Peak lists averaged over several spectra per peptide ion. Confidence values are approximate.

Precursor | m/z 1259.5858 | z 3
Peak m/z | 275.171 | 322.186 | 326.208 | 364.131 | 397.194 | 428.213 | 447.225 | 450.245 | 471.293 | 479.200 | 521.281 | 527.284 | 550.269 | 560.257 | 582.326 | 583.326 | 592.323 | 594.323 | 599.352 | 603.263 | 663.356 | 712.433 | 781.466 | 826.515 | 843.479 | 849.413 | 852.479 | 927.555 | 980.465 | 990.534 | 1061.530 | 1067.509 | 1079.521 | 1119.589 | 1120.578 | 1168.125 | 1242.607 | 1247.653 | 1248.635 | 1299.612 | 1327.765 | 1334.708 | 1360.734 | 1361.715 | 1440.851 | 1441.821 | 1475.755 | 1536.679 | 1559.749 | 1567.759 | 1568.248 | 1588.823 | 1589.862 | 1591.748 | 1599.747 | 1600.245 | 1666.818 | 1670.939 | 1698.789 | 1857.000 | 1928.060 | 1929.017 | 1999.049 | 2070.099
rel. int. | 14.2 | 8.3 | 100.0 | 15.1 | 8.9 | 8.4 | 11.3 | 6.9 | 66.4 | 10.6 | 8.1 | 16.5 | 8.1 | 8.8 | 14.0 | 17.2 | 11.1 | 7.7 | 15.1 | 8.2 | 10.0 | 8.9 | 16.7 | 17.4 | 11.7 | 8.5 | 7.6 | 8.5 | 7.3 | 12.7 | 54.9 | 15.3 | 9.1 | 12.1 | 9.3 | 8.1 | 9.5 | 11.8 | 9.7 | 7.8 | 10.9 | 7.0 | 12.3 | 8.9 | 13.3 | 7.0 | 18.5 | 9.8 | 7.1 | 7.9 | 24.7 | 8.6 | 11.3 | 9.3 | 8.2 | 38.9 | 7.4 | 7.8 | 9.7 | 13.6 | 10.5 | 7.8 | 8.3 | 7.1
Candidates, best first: {"YSMPVPMM[+15.9949]NIIN[+0.9840]GGEHADNNVDIQEFMIQPVGAK": "uncertain", "YSMPVPMM[+15.9949]NIINGGEHADN[+0.9840]NVDIQEFMIQPVGAK": "outside chance", "YSMPVPMM[+15.9949]NIINGGEHADNN[+0.9840]VDIQEFMIQPVGAK": "outside chance", "YSMPVPM[+15.9949]MNIINGGEHADNN[+0.9840]VDIQEFMIQPVGAK": "outside chance"}
The fragments leave the site open.
From protein: Enolase (eno, P0A6P9)
Residues: 144-177
Peak labels for the leading candidate:
275.171 → y3
364.131 → b3-H2O
471.293 → y5
479.200 → b4
560.257 → b5-H2O
582.326 → y6-NH3
599.352 → y6
603.263 → int. PMM[+15.9949]NI
712.433 → y7
843.479 → y8
990.534 → y9
1119.589 → y10
1120.578 → y10 isotope
1247.653 → y11
1248.635 → y11 isotope
1360.734 → y12
1361.715 → y12 isotope
1475.755 → y13
1568.248 → y29-CH4SO++
1591.748 → y29-NH3++
1600.245 → y29++

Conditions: Species sampled: Escherichia coli. The method of fragmentation was HCD.